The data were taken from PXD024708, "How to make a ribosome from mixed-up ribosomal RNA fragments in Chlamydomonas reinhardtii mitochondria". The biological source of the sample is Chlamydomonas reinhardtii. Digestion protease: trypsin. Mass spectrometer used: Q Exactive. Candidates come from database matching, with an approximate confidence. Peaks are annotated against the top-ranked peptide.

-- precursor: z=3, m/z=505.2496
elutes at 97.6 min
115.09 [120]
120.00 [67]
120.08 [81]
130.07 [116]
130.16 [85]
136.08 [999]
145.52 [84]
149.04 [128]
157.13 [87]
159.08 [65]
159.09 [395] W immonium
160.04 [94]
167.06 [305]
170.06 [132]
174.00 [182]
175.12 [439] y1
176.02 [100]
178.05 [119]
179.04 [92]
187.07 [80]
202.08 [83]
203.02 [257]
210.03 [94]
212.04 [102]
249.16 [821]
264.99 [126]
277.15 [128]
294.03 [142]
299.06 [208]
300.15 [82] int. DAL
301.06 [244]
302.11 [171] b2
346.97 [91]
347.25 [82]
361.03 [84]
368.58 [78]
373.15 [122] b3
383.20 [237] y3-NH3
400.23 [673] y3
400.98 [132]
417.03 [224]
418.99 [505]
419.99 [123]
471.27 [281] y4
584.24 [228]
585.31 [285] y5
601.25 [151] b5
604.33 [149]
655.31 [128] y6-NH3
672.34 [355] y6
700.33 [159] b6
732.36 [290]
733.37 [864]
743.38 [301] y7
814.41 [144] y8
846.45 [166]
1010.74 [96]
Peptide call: WDALDVAASNAPQR (0.99)
Mods: none
Formula: C65H100N20O22
Precursor error: -3.4 ppm
Explained intensity: 32%
Backbone bonds with an ion: 10 of 13
Neutral mass: 1512.727 Da
Order not shown by the fragments: W1-D2, L4-D5, P12-Q13